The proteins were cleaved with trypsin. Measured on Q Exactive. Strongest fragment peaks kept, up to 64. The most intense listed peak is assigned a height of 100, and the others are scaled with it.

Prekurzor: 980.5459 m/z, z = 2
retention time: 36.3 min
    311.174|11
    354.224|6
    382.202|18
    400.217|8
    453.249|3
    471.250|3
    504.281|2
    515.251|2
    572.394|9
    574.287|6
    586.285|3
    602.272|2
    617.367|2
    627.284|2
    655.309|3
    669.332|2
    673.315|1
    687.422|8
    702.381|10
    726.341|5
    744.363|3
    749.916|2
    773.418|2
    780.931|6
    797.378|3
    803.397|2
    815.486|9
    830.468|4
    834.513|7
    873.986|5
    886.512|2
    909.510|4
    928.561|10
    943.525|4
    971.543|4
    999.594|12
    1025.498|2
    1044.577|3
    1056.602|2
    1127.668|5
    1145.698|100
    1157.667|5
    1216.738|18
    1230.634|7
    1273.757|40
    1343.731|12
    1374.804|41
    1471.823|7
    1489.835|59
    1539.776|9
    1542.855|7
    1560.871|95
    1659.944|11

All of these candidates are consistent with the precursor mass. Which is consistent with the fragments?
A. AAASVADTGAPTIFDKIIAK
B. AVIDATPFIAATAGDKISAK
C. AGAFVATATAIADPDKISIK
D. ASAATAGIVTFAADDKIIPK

It's A: AAASVADTGAPTIFDKIIAK. Matching b and y ions: 15 for A, 0 for B, 0 for C and 2 for D.

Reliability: 0.99
Fragment matches: 400.22 is b5, 453.25 is b6-18, 504.28 is internal IFDK, 574.29 is internal PTIFD, 586.29 is b7, 702.38 is internal PTIFDK, 726.34 is b9-18, 744.36 is b9, 780.93 is y15^2, 797.38 is b10-18, 830.47 is y16^2, 834.51 is y7, 873.99 is y17^2, 909.51 is y18^2, 971.54 is prec-18^2, 1145.70 is y10, 1216.74 is y11, 1273.76 is y12, 1374.80 is y13, 1471.82 is y14-18, 1489.84 is y14, 1542.86 is y15-18, 1560.87 is y15, 1659.94 is y16